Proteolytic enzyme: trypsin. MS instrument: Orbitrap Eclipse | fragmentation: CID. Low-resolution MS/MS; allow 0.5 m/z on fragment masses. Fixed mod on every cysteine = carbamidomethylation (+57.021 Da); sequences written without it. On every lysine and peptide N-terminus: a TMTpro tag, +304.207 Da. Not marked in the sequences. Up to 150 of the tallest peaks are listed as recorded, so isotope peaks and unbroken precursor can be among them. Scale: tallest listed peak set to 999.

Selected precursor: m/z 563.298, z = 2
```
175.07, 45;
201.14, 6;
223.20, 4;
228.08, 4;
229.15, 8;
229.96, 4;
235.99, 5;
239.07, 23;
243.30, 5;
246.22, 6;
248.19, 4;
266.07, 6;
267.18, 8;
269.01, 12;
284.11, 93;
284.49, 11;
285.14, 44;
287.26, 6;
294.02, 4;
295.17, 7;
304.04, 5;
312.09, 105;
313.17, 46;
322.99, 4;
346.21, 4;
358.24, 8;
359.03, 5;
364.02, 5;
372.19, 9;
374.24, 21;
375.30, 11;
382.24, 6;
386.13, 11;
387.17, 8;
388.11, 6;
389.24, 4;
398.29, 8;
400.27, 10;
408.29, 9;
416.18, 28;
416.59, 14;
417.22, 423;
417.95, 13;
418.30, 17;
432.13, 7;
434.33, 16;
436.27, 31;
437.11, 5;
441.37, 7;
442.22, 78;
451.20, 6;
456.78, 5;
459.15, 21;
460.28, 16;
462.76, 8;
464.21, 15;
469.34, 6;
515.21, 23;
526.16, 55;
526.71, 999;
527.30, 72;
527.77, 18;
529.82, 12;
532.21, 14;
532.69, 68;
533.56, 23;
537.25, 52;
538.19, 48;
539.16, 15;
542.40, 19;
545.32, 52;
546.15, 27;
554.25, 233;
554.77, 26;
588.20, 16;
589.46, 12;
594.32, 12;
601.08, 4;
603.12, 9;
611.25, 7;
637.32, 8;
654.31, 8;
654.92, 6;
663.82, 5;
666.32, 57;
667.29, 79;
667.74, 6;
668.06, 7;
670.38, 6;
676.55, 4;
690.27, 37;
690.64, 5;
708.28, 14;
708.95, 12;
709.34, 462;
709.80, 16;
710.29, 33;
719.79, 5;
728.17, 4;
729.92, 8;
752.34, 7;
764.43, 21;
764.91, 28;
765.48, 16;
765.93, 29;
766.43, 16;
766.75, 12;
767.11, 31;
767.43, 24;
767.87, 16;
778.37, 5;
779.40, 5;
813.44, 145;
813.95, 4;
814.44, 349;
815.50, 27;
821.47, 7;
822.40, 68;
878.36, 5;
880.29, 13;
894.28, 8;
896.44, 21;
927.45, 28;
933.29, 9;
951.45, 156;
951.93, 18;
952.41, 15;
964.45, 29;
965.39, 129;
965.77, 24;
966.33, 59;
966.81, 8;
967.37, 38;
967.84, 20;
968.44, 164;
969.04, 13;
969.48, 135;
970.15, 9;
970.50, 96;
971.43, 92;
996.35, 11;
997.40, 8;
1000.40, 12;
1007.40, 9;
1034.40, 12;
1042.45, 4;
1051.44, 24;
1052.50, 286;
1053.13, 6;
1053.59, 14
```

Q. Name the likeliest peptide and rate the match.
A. MSADLER
Estimated probability: 0.90

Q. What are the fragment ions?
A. y1 (175.07); y3 (417.22); y6 (690.27); b1 (436.27); b4 (709.34); b5 (822.40); b6 (951.45); y4-NH3 (515.21); precursor-H2O++ (554.25); b1 isotope (437.11)

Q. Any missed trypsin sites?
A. The peptide contains none.

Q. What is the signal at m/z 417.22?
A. m/z 417.22 is due to y3, that is, the last 3 residues (LER), charge 1+.

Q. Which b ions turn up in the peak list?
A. b1, b4, b5 and b6.

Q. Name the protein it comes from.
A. Phosphate-specific transport system accessory protein PhoU (KY5_3738, A0A291QB74), residues 86 to 92; the same sequence is also encoded elsewhere (other genes: 2).